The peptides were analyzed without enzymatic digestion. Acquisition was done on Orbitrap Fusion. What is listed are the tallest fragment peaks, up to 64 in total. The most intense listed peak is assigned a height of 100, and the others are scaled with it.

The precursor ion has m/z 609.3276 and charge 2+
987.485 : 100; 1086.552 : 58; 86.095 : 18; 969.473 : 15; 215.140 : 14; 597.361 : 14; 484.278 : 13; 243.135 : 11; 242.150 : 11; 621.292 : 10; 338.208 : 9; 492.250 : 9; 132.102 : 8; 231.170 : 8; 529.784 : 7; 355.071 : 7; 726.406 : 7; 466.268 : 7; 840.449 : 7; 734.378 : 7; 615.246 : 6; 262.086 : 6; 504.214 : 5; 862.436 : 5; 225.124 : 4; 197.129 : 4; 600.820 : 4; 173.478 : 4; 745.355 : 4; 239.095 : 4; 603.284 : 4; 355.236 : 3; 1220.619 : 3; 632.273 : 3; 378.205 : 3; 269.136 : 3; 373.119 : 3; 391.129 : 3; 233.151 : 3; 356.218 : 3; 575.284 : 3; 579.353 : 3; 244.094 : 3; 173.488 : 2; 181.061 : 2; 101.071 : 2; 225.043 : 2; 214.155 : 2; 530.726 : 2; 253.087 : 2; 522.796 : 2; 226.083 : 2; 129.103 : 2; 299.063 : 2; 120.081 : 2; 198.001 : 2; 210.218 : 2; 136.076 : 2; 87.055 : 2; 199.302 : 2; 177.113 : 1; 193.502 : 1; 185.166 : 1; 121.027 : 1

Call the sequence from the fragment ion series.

Precursor (2+) at m/z 609.3276: neutral mass 1216.641 Da.

The y ions, taken from the C-terminus, build up from water plus a proton (19.018):
y1 132.102: +113.084 = L/I
y2 231.170: +99.068 = V
y3 378.205: +147.035 = M(+15.99)
y4 492.250: +114.045 = N
y5 621.292: +129.042 = E
y6 734.378: +113.086 = L/I
y7 862.436: +128.058 = Q
Last y ion to whole peptide (MH+): 355.21 = residues not identified by this step

b series from the N-terminal end, starting value H+ (1.007):
b2 243.135: +242.128 = a mass that would fit E + L/I, or K + N
b3 356.218: +113.083 = L/I
b4 484.278: +128.060 = Q
b5 597.361: +113.083 = L/I
b6 726.406: +129.045 = E
b7 840.449: +114.043 = N
b8 987.485: +147.036 = M(+15.99)
b9 1086.552: +99.067 = V
Delta (MH+ - H2O - last b): 113.09 = L/I

The steps fix {242.128}LQLENM[+15.9949]VL, where a mass stands for residues that they leave open. L is written for L/I.

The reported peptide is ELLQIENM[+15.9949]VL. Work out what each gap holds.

242.128 = EL (calculated 242.127)
Whole peptide: calculated 1216.637 Da, measured 1216.641.

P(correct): 0.99
Peak identities: b8+ 987.485, b9+ 1086.552, Imm-L/I 86.095, b8-H2O+ 969.473, a2+ 215.140, b5+ 597.361, b4+ 484.278, b2+ 243.135, int. LQ 242.150, y5+ 621.292, b3-H2O+ 338.208, y4+ 492.250, y1+ 132.102, y2+ 231.170, b6+ 726.406, b4-H2O+ 466.268, b7+ 840.449, y6+ 734.378, int. NM[+15.9949] 262.086, int. IENM[+15.9949] 504.214, y7+ 862.436, b2-H2O+ 225.124, y5-H2O+ 603.284, int. LLQ 355.236, y3+ 378.205, int. ENM[+15.9949]-H2O 373.119, int. ENM[+15.9949] 391.129, b3+ 356.218, b5-H2O+ 579.353, int. EN 244.094, Imm-Q 101.071, int. LQ-CO 214.155, int. EN-H2O 226.083, Imm-N 87.055